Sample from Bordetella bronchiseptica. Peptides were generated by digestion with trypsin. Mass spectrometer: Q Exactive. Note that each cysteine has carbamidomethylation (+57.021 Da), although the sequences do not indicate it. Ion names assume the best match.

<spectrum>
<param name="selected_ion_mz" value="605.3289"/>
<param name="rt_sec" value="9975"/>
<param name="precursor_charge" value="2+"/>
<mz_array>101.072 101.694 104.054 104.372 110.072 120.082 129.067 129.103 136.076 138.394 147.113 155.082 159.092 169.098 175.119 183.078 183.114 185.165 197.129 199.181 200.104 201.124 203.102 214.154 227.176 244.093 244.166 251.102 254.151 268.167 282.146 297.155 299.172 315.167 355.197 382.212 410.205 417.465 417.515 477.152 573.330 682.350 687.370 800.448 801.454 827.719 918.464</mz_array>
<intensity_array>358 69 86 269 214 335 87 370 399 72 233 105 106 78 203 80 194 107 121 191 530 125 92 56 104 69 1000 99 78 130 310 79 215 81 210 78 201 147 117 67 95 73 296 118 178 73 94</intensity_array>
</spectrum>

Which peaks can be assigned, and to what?
imm(Q): 101.072
y1-H2O: 129.103
y1: 147.113
a2: 183.114
y2: 244.166
a3: 254.151
b3: 282.146
internal INS-H2O: 297.155
internal VAQ: 299.172
internal INS: 315.167
y3-H2O: 355.197
a4: 382.212
b4: 410.205
y5: 573.330
y6: 687.370
y7: 800.448

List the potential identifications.
[-17.0265]-QVAQINSLEPK
ID confidence: almost certain, 99%

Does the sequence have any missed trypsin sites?
None were missed.

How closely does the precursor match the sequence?
Error +2.6 ppm vs. calculated m/z 605.3273.

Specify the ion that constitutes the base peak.
m/z 244.166 is assigned as y2, that is, the last 2 residues (PK), charge 1+.

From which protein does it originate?
Protein translocase subunit SecA (secA, Q7WFT1), residues 23 to 33.